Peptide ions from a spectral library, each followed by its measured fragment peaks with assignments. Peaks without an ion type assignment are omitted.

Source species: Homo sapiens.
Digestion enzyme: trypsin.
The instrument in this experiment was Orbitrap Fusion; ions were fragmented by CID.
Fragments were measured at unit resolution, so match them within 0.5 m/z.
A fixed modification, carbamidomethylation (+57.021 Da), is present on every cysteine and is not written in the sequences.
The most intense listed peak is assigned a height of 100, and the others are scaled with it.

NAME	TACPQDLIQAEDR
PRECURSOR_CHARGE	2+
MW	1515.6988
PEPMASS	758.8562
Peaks
305.15; 5 a3
333.17; 13 b3
419.28; 6 y3
490.30; 12 y4
558.25; 4 b5
593.08; 75 y10^2+
618.38; 25 y5
619.43; 13 y5 isotope
655.45; 5 b6-H2O
673.08; 93 y11^2+
731.43; 16 y6
732.45; 9 y6 isotope
844.48; 13 y7
845.54; 7 y7 isotope
899.49; 4 b8
959.57; 19 y8
960.58; 11 y8 isotope
1098.60; 4 b10
1184.67; 100 y10
1185.68; 94 y10 isotope
Estimated probability: 99%